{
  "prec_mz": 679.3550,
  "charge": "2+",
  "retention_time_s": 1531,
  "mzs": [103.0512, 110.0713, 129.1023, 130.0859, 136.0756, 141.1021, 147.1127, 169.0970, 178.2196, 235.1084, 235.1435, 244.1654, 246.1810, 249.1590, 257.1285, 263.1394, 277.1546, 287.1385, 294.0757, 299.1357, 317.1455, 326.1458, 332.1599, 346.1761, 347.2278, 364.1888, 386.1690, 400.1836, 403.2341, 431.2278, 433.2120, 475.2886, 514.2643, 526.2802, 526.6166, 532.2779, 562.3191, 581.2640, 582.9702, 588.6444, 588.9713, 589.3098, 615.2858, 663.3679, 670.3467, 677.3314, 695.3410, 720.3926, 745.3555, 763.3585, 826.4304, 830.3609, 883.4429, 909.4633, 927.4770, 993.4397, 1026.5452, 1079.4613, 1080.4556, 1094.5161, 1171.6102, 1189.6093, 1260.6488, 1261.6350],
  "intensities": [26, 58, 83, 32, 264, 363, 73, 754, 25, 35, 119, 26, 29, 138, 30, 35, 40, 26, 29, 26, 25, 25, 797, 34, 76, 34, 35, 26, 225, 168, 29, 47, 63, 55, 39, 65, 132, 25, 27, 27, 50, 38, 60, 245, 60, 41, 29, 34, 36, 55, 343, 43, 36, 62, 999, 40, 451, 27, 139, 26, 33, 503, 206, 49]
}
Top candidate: PAYVTYTSQTVK
Probability correct: 99%
Modified residues: none; Calculated mass: 1356.6925 Da; Error: +2.1 ppm; Backbone bonds with an ion: 11 of 11; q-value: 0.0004; Observed mass: 1356.695 Da; Residues whose order the peaks leave open: none
Ions assigned:
927.48	y8
332.16	b3
169.10	b2
1189.61	y10
1026.55	y9
141.10	a2
826.43	y7
136.08	imm Y
663.37	y6
403.23	a4
1260.65	y11
431.23	b4
562.32	y5
235.14	internal YV-CO
129.10	y1-H2O
347.23	y3
147.11	y1
532.28	b5
514.26	b5-H2O
909.46	y8-H2O
670.35	precursor-H2O(2+)
1261.64	y11 13C
475.29	y4
677.33	b6-H2O
235.11	internal AY
263.14	internal YV
364.19	internal YVT
346.18	internal YVT-H2O
130.09	y1-NH3
246.18	y2
695.34	b6
299.14	internal TSQ-H2O
1094.52	b10-H2O
317.15	internal TSQ

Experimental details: Sample conditions: run type: standard; material: synthetic tryptic peptide pool. Measured on Orbitrap Fusion ETD (HCD). Source: synthetic peptides.